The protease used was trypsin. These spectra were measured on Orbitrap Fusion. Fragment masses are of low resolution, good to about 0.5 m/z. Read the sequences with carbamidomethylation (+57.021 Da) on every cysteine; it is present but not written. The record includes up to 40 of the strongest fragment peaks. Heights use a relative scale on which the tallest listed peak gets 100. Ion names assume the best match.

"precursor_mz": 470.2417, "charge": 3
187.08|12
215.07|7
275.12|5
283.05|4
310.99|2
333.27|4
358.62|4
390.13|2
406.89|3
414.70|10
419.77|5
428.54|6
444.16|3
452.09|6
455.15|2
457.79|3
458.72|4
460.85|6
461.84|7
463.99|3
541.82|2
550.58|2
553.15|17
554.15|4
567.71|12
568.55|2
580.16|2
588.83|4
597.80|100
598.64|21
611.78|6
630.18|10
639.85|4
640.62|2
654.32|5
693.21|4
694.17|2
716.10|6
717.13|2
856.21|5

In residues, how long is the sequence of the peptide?
Residues: 11.

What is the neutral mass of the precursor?
Take the m/z, subtract 1.00728, multiply what remains by 3, and you get 1407.703 Da.

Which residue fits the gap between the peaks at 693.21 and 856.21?
The observed gap, 163.00, agrees with the residue mass of tyrosine (Y), 163.06.

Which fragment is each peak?
275.12 y2 | 390.13 y3 | 553.15 y4 | 716.10 y5 | 358.62 y5++ | 597.80 y9++ | 654.32 y10++ | 215.07 b2 | 580.16 b5 | 693.21 b6 | 856.21 b7 | 567.71 b9++ | 187.08 a2 | 554.15 y4 13C | 694.17 b6 13C | 717.13 y5 13C

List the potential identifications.
- TLLHDLYYDQK	99%

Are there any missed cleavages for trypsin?
No, none.